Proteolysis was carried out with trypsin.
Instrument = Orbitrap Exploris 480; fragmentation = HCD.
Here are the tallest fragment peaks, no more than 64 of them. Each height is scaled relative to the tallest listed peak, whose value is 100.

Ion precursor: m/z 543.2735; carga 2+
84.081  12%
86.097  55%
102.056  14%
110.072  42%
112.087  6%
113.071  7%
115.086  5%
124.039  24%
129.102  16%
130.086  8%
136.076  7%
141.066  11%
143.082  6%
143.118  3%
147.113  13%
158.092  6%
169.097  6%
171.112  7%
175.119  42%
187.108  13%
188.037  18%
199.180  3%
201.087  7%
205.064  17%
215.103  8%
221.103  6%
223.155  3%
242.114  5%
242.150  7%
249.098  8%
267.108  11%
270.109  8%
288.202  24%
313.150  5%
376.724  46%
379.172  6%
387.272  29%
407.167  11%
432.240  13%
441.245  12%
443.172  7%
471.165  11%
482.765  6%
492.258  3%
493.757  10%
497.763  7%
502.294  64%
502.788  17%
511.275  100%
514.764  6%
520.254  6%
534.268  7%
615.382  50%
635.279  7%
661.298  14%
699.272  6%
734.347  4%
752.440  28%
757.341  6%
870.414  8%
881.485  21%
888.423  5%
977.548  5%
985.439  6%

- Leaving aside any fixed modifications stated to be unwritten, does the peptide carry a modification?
  Yes, it has oxidation on M2.

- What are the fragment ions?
    175.119 y1 +R
  288.202 y2 +L
  387.272 y3 +V
  502.294 y4 +D
  615.382 y5 +I
  752.440 y6 +H
  376.724 y6^2+
  881.485 y7 +E
  441.245 y7^2+
  514.764 y8^2+ +M(+15.99)
  205.064 b2 +GM(+15.99)
  471.165 b4 +EH
  699.272 b6 +ID
  158.092 y1-NH3
  432.240 y7-H2O^2+
  482.765 y8-CH4SO^2+
  141.066 b2-CH4SO
  270.109 b3-CH4SO
  407.167 b4-CH4SO
  520.254 b5-CH4SO
  635.279 b6-CH4SO
  734.347 b7-CH4SO
  443.172 a4
  511.275 parent-CH4SO^2+
  534.268 parent-H2O^2+
  187.108 int DV-CO
  215.103 int DV
  249.098 int EH-H2O
  267.108 int EH
  86.097 imm. L/I
  102.056 imm. E
  110.072 imm. H
  112.087 imm. R-NH3

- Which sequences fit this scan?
  GM(+15.99)EHIDVLR [0.99]

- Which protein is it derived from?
  Succinate--CoA ligase [ADP-forming] subunit alpha (sucD, A1AZH6), residues 185 to 193.

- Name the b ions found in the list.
  b2, b4 and b6.

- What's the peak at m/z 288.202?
  For m/z 288.202, the assignment is y2: the last 2 residues (LR), charge 1+.

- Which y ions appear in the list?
  y1, y2, y3, y4, y5, y6, y7 and y8.